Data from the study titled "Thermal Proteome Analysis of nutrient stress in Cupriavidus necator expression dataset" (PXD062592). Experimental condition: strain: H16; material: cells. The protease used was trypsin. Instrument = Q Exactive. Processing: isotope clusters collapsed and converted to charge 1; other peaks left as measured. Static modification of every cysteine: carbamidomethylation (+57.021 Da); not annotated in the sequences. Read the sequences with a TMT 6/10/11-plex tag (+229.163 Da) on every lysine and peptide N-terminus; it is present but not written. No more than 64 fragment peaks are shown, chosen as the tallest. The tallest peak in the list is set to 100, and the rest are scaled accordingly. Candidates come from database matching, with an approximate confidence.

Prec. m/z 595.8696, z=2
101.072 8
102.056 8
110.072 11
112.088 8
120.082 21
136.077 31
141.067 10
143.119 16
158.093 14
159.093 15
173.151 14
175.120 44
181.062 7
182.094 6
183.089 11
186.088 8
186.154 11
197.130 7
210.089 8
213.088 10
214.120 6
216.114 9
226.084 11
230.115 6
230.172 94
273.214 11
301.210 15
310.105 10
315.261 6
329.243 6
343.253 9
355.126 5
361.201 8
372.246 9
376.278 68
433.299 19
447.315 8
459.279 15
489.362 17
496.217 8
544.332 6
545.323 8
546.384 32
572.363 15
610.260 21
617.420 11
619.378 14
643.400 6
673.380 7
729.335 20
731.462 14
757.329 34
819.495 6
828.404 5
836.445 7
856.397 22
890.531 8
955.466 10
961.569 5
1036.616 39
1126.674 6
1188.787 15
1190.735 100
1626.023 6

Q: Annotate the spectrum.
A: y1 376.278; y2 433.299; y3 619.378; y5 819.495; y6 890.531; b1 301.210; b2 372.246; b3 459.279; b4 572.363; a1 273.214; prec 1190.735; immonium W 159.093; intact tag 230.172

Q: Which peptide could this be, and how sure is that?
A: AASLWGK
Estimated probability: 99%